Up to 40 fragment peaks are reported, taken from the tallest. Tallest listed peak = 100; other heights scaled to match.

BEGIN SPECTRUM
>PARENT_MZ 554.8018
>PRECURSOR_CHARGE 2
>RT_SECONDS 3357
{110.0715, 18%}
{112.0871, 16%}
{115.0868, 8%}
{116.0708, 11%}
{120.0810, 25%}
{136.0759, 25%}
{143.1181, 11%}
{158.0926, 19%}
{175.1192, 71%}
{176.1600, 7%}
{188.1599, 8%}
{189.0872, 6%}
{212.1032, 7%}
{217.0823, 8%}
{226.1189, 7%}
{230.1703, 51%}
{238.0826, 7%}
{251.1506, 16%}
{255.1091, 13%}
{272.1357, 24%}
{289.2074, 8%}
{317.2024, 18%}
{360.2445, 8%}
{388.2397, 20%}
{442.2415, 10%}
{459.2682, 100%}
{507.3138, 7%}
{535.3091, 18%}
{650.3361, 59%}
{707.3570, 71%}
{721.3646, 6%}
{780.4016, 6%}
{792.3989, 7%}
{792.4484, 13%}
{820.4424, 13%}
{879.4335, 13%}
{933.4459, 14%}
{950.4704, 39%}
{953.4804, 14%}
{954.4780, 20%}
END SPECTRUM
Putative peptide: (tmt)-SAFDGLNR
ID confidence: high, 99%
Molecular formula: C45[13C]4H78N13[15N]O15
Theoretical neutral mass: 1107.5876 Da
Bond coverage: 7 of 7
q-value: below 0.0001
Residues whose order the peaks leave open: none
Peak assignments: 112.0871 is Imm-R-NH3, 120.0810 is Imm-F, 158.0926 is y1-NH3, 175.1192 is y1, 230.1703 is whole tag, 272.1357 is y2-NH3, 289.2074 is a1, 317.2024 is b1, 360.2445 is a2, 388.2397 is b2, 442.2415 is y4-NH3, 459.2682 is y4, 507.3138 is a3, 535.3091 is b3, 650.3361 is b4, 707.3570 is b5, 721.3646 is y6, 792.3989 is y7, 792.4484 is a6, 820.4424 is b6

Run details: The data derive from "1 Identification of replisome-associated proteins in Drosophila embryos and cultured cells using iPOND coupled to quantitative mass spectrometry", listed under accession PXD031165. The sample analysed here came from Drosophila melanogaster. Sample details: extract: iPOND streptavidin pull-down of EdU-labelled nascent chromatin; multiplexed conditions: EdU pulse and thymidine chase replicates. Protein cleavage by trypsin. The experiment used HCD for fragmentation.